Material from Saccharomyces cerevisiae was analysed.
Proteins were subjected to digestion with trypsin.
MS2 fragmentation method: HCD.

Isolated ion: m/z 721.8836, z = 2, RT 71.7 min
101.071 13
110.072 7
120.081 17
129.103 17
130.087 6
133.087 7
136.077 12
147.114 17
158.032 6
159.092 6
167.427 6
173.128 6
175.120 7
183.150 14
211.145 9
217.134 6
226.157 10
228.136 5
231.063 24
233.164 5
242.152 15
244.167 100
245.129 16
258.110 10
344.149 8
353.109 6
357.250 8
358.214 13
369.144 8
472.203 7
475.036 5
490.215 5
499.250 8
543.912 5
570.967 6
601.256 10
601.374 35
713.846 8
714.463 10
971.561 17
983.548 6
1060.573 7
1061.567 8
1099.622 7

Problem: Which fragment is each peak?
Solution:
  244.17 y2+
  601.37 y5+
  231.06 b2+
  147.11 y1+
  129.10 y1-H2O+
  120.08 immonium F
  971.56 y8+
  245.13 int(PF)
  242.15 int(LQ)
  183.15 int(LP-CO)
  358.21 int(LPF)
  101.07 immonium Q
  226.16 y2-H2O+
  601.26 b5+
  258.11 int(QE)
  714.46 y6+
  211.15 int(LP)
  344.15 b3+
  357.25 y3+
  472.20 b4+
  1099.62 y9+
  217.13 int(PF-CO)
  130.09 y1-NH3+

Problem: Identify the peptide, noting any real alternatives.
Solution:
- N(deam)DLQEQLPFIPK [0.98]

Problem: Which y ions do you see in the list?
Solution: y1, y2, y3, y5, y6, y8 and y9.

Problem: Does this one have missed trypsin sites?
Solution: Zero missed sites.